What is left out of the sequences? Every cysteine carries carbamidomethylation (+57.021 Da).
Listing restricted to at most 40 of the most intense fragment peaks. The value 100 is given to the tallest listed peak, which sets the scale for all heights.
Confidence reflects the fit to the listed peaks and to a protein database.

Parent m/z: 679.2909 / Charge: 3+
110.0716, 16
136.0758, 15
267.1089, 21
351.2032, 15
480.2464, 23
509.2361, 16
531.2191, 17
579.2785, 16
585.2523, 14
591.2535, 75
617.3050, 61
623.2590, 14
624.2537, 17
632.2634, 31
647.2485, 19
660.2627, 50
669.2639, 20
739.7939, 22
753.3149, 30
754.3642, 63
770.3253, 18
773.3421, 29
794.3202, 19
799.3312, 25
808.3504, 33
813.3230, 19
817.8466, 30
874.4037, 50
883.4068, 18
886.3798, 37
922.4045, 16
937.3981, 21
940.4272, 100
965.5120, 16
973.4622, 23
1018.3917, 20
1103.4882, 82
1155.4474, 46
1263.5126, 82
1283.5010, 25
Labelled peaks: 351.2032 y3 +GFK, 480.2464 y4 +E, 617.3050 y5 +H, 754.3642 y6 +H, 883.4068 y7 +E, 940.4272 y8 +G, 1103.4882 y9 +Y, 1263.5126 y10 +C, 632.2634 y10++, 817.8466 y13++ +EEI, 886.3798 y14++ +H, 591.2535 y14+++, 531.2191 b4, 660.2627 b5 +E, 773.3421 b6 +I, 623.2590 y10-H2O++, 267.1089 internal HE, 509.2361 internal HEEI, 110.0716 imm(H), 136.0758 imm(Y)
What it could be:
1) YTHEEICYGEHHEGFK | 99%
Mods: only the fixed ones; Precursor error: -1.1 ppm; Bonds covered: 12 of 15; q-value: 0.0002; Protein: Uncharacterized protein (PPAR00522_LOCUS6734, A0A7S0YB30); Precursor neutral mass: 2034.851 Da; Order taken from the database: Y1-T2, G14-K16

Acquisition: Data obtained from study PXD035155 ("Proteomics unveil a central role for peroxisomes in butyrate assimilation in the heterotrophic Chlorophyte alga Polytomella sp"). Biological source: Polytomella sp. SAG 198.80. The sample: strain: SAG 198.80; material: cells; medium: HBP medium with butyrate (1 gC/L); time: exponential growth phase. Cleavage enzyme: trypsin. Instrument = Q Exactive HF.